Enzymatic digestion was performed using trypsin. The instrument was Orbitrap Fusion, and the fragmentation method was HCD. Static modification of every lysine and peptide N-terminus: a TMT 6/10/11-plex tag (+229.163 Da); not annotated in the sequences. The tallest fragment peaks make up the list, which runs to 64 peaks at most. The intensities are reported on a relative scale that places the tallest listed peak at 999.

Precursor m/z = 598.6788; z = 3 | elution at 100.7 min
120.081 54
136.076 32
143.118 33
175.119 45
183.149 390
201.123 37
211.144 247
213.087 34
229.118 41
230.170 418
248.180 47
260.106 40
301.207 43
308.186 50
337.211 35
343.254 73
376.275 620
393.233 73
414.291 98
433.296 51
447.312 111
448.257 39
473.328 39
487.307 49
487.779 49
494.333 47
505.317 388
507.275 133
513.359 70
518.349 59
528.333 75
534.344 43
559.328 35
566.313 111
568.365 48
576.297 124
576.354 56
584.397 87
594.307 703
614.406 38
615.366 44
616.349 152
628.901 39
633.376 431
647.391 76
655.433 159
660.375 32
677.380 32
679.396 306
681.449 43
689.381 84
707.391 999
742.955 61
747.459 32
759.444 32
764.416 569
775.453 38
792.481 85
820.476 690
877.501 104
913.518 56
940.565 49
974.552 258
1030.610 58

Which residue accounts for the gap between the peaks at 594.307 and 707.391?
The residue mass of leucine or isoleucine (L/I) is 113.084, which matches the gap of 113.084.

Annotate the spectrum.
Imm-Y at 136.076; internal-IP-28 at 183.149; internal-SL at 201.123; internal-IP at 211.144; cleaved tag at 230.170; internal-MQ at 260.106; y3-18(2+) at 308.186; y1 at 376.275; b1 at 393.233; y2-18 at 487.307; y6(2+) at 487.779; y2 at 505.317; b2 at 507.275; a3 at 566.313; b3-18 at 576.297; b3 at 594.307; y3-18 at 615.366; y3-17 at 616.349; y3 at 633.376; a4 at 679.396; b4-18 at 689.381; b4 at 707.391; y4 at 764.416; a5 at 792.481; b5 at 820.476; y5 at 877.501; y6 at 974.552; b7 at 1030.610

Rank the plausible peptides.
YNSLIPIMQEK
Certainty: 99%